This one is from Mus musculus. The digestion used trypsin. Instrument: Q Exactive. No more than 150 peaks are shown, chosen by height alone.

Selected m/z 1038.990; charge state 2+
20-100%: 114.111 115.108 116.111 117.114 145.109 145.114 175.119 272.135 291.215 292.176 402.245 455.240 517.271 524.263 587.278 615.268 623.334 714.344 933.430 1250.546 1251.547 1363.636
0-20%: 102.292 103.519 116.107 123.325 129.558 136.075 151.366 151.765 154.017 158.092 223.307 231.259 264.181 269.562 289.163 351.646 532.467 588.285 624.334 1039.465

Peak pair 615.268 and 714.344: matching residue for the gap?
Gap of 99.076 observed, consistent with residue mass 99.068 for valine (V).

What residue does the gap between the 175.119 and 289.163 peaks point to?
Taking the difference yields 114.044, in agreement with asparagine (N), residue mass 114.043.

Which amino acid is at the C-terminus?
R, arginine.

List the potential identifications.
1. (itraq4)-FYC(cam)VLSTEASEEDLNR (firm)

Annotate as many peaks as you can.
reporter = 114.111, reporter = 115.108, reporter = 116.107, reporter = 116.111, reporter = 117.114, Imm-Y = 136.075, cleaved tag = 145.109, y1-NH3 = 158.092, y1 = 175.119, a1 = 264.181, y2-NH3 = 272.135, y2 = 289.163, b1 = 292.176, y3 = 402.245, b2 = 455.240, y4 = 517.271, a3 = 587.278, a3 13C = 588.285, b3 = 615.268, b4 = 714.344, y8 = 933.430, y11 = 1250.546, y11 13C = 1251.547, y12 = 1363.636

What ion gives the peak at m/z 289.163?
The peak at m/z 289.163 is assigned to y2, which represents the last 2 residues (NR), charge 1+.

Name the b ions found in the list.
b1, b2, b3 and b4.

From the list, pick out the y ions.
y1, y2, y3, y4, y8, y11 and y12.

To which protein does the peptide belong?
E3 ubiquitin-protein ligase UBR4 (Ubr4, A2AN08), residues 932 to 947.